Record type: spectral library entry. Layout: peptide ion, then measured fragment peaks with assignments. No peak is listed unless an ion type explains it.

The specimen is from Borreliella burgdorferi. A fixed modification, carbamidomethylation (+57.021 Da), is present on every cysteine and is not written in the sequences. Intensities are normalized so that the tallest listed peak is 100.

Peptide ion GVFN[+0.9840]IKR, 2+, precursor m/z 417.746
1) 84.081; 9% "imm K-NH3"
2) 86.096; 88% "imm L/I"
3) 112.087; 5% "imm R-NH3"
4) 120.081; 66% "imm F"
5) 129.102; 84% "a2"
6) 157.097; 26% "b2"
7) 158.092; 5% "y1-NH3"
8) 175.119; 59% "y1"
9) 286.188; 5% "y2-NH3"
10) 303.214; 15% "y2"
11) 304.166; 6% "b3"
12) 339.701; 28% "y5 2+"
13) 409.233; 12% "precursor-NH3 2+"
14) 513.316; 10% "y4-H2O"
15) 514.302; 3% "y4-NH3"
16) 531.326; 88% "y4"
17) 661.368; 6% "y5-NH3"
18) 678.394; 100% "y5"
Confidence: 98%

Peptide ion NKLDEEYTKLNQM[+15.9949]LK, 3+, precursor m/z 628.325
1) 129.103; 100% "y1-H2O"
2) 130.087; 8% "y1-NH3"
3) 136.076; 22% "imm Y"
4) 147.113; 18% "y1"
5) 226.119; 29% "b2-NH3"
6) 243.146; 22% "b2"
7) 260.198; 10% "y2"
8) 338.219; 8% "b3-H2O"
9) 339.204; 9% "b3-NH3"
10) 356.230; 15% "b3"
11) 358.162; 5% "int LDE"
12) 374.121; 14% "int DEE"
13) 407.233; 8% "y3"
14) 471.258; 5% "b4"
15) 487.205; 8% "int LDEE"
16) 535.293; 5% "y4"
17) 577.817; 6% "y9 2+"
18) 585.337; 19% "y5-CH4SO"
19) 590.312; 5% "y14 3+"
20) 622.651; 6% "precursor-NH3 3+"
21) 642.339; 6% "y10 2+"
22) 649.335; 24% "y5"
23) 674.857; 7% "y11-CH4SO 2+"
24) 698.422; 26% "y6-CH4SO"
25) 706.860; 8% "y11 2+"
26) 707.362; 9% "y11 2+ iso1"
27) 729.344; 11% "b6"
28) 732.375; 20% "y12-CH4SO 2+"
29) 762.420; 39% "y6"
30) 764.374; 25% "y12 2+"
31) 788.916; 19% "y13-CH4SO 2+"
32) 789.418; 21% "y13-CH4SO 2+ iso1"
33) 820.916; 31% "y13 2+"
34) 826.517; 15% "y7-CH4SO"
35) 890.514; 17% "y7"
36) 927.564; 14% "y8-CH4SO"
37) 991.563; 19% "y8"
38) 993.459; 7% "b8"
39) 1090.626; 8% "y9-CH4SO"
40) 1154.625; 8% "y9"
Confidence: 99%

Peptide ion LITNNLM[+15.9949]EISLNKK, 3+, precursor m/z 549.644
1) 129.103; 100% "y1-H2O"
2) 130.087; 21% "y1-NH3"
3) 147.113; 45% "y1"
4) 199.181; 88% "a2"
5) 227.176; 19% "b2"
6) 330.142; 16% "int TNN"
7) 389.250; 11% "y3"
8) 589.368; 43% "y5"
9) 603.335; 15% "y10 2+"
10) 678.875; 29% "y12-CH4SO 2+"
11) 702.367; 12% "y12-NH3 2+"
12) 702.452; 19% "y6"
13) 710.878; 47% "y12 2+"
14) 767.419; 12% "y13 2+"
15) 831.493; 31% "y7"
16) 914.532; 20% "y8-CH4SO"
17) 978.529; 34% "y8"
Confidence: 99%

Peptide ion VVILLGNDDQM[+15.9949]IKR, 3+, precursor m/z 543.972
1) 171.149; 100% "a2"
2) 175.119; 27% "y1"
3) 185.165; 9% "int VI-CO"
4) 199.144; 85% "b2"
5) 199.181; 100% "int IL-CO"
6) 213.160; 13% "int VI"
7) 227.176; 62% "int IL"
8) 303.215; 14% "y2"
9) 312.229; 30% "b3"
10) 326.245; 10% "int VIL"
11) 340.260; 6% "int ILL"
12) 403.714; 7% "y6 2+"
13) 416.299; 8% "y3"
14) 425.313; 9% "b4"
15) 461.228; 6% "y7 2+"
16) 486.252; 7% "y8-CH4SO 2+"
17) 499.337; 7% "y4-CH4SO"
18) 514.761; 35% "y9-CH4SO 2+"
19) 518.248; 19% "y8 2+"
20) 538.249; 7% "y9-NH3 2+"
21) 546.760; 61% "y9 2+"
22) 563.332; 9% "y4"
23) 571.303; 46% "y10-CH4SO 2+"
24) 594.790; 6% "y10-NH3 2+"
25) 603.302; 71% "y10 2+"
26) 627.395; 15% "y5-CH4SO"
27) 627.845; 18% "y11-CH4SO 2+"
28) 659.844; 36% "y11 2+"
29) 684.387; 11% "y12-CH4SO 2+"
30) 691.393; 19% "y5"
31) 716.386; 15% "y12 2+"
32) 742.422; 13% "y6-CH4SO"
33) 806.420; 18% "y6"
34) 857.448; 14% "y7-CH4SO"
35) 921.447; 19% "y7"
36) 971.492; 11% "y8-CH4SO"
37) 1018.461; 7% "y8-NH3"
38) 1028.513; 55% "y9-CH4SO"
39) 1035.484; 21% "y8"
40) 1036.482; 22% "y8 iso1"
41) 1075.487; 10% "y9-NH3"
42) 1092.511; 67% "y9"
43) 1141.597; 29% "y10-CH4SO"
44) 1205.595; 32% "y10"
Confidence: 99%

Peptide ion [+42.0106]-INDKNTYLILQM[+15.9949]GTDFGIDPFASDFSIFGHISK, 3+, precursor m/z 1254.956
1) 110.071; 6% "imm H"
2) 120.081; 6% "imm F"
3) 129.102; 10% "y1-H2O"
4) 217.134; 7% "int PF-CO"
5) 234.145; 7% "y2"
6) 244.129; 7% "int DK"
7) 245.129; 6% "int PF"
8) 316.166; 5% "int PFA"
9) 347.230; 6% "y3"
10) 484.290; 8% "y4"
11) 541.310; 17% "y5"
12) 688.379; 27% "y6"
13) 776.895; 15% "y14 2+"
14) 801.461; 7% "y7"
15) 888.493; 14% "y8"
16) 1035.564; 19% "y9"
17) 1150.591; 14% "y10"
18) 1219.616; 10% "y11-H2O"
19) 1237.623; 37% "y11"
20) 1291.638; 10% "y12-NH3"
21) 1308.659; 25% "y12"
22) 1455.729; 13% "y13"
23) 1534.775; 9% "y14-H2O"
24) 1552.781; 100% "y14"
25) 1649.801; 7% "y15-H2O"
26) 1667.808; 34% "y15"
27) 1837.912; 8% "y17"
28) 1838.916; 11% "y17 iso1"
29) 1984.980; 7% "y18"
Confidence: 85%
Competing matches: INDK[+42.0106]NTYLILQM[+15.9949]GTDFGIDPFASDFSIFGHISK, probability 10%